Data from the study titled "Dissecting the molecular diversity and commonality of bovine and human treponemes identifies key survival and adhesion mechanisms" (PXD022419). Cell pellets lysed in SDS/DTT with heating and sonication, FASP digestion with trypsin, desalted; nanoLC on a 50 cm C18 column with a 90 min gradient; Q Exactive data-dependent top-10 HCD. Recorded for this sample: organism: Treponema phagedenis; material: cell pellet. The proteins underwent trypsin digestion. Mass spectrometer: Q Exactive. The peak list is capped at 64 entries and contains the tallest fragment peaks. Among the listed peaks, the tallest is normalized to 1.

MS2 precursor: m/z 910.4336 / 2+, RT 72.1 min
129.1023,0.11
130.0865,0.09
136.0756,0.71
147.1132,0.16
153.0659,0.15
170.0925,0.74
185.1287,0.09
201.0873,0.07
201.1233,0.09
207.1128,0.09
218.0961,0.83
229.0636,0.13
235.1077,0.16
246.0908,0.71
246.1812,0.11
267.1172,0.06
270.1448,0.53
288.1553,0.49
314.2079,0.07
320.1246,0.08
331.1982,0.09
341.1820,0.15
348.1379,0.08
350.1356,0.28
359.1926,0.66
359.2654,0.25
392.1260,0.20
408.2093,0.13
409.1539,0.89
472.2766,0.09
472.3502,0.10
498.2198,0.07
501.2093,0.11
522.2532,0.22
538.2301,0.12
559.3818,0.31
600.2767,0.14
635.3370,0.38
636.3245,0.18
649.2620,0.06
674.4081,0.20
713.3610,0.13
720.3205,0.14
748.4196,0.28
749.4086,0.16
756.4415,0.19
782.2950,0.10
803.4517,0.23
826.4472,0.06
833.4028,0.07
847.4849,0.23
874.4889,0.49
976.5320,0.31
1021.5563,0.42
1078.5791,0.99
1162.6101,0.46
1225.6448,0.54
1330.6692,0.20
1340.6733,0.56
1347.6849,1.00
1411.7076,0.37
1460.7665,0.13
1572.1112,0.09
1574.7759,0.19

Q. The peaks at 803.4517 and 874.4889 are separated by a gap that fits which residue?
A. gap=71.0372; residue=alanine (A); residue mass=71.0371

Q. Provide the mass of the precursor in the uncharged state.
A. The value is 1818.853 Da, the product of (m/z − 1.00728) and 2.

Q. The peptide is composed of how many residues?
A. It contains 16 residues.

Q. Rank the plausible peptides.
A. NMYADFGFAEDSILVK
P(correct): 99%

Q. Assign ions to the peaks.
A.
147.1132: y1+
246.1812: y2+
359.2654: y3+
472.3502: y4+
559.3818: y5+
674.4081: y6+
803.4517: y7+
874.4889: y8+
1021.5563: y9+
1078.5791: y10+
1225.6448: y11+
1340.6733: y12+
1411.7076: y13+
1574.7759: y14+
246.0908: b2+
409.1539: b3+
129.1023: y1-H2O+
130.0865: y1-NH3+
229.0636: b2-NH3+
392.1260: b3-NH3+
218.0961: a2+
201.0873: internal AE
201.1233: internal SI
207.1128: internal YA-CO
235.1077: internal YA
314.2079: internal SIL
320.1246: internal DFG
350.1356: internal YAD
136.0756: Y immonium

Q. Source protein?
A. Threonine--tRNA ligase (thrS, A0A0B7GZ01, Treponema phagedenis), residues 346 to 361.